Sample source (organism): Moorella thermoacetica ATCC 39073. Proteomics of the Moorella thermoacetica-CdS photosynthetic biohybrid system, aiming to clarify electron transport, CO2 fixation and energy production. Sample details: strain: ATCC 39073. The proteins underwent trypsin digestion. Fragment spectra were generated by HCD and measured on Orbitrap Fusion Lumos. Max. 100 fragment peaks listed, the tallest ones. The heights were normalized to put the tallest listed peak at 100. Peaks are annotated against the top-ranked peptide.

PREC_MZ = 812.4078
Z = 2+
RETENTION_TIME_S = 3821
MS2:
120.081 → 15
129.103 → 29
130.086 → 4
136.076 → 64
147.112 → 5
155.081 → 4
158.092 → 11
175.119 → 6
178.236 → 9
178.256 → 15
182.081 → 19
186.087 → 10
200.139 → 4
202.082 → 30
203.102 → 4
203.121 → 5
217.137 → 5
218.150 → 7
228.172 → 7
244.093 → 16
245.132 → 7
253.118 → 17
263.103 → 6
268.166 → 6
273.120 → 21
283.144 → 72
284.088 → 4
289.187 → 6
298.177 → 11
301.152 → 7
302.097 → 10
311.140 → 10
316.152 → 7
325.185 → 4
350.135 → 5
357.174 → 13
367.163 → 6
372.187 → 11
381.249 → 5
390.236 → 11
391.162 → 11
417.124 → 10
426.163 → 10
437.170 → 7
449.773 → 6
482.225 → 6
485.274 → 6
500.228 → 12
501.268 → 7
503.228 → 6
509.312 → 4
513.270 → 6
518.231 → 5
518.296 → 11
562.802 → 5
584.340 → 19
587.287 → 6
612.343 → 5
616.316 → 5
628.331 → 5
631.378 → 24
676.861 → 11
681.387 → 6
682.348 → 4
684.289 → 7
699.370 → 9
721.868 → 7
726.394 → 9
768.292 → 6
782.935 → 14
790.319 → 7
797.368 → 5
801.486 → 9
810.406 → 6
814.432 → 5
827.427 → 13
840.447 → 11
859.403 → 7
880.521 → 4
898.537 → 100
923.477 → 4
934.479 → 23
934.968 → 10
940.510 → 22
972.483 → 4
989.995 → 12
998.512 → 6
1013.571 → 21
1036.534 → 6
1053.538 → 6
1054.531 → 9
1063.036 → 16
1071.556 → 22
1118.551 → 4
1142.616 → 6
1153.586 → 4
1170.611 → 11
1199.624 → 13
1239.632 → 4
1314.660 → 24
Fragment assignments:
m/z 120.081: imm(F)
m/z 129.103: y1-H2O
m/z 130.086: y1-NH3
m/z 136.076: imm(Y)
m/z 147.112: y1
m/z 200.139: y2-H2O
m/z 218.150: y2
m/z 268.166: internal PGI
m/z 283.144: a2
m/z 284.088: internal GED-H2O
m/z 289.187: y3
m/z 301.152: internal QTA
m/z 302.097: internal GED
m/z 311.140: b2
m/z 372.187: internal QTAA
m/z 381.249: internal PGII
m/z 390.236: y4
m/z 449.773: y9^2
m/z 501.268: y5-NH3
m/z 509.312: internal PGIIQ
m/z 518.296: y5
m/z 562.802: y11-H2O^2
m/z 631.378: y6
m/z 721.868: y14-H2O^2
m/z 801.486: y8
m/z 880.521: y9-H2O
m/z 898.537: y9
m/z 1013.571: y10
m/z 1142.616: y11
m/z 1199.624: y12
Best hit: YFNGEDPGIIQTAAK - near certain
Mods: none
Formula: C73H110N18O24
Mass error: +4.3 ppm
Intensity explained: 42%
Cleavages seen: 12 of 14
Order not fixed by the main ion series: Y1-F2, G8-I9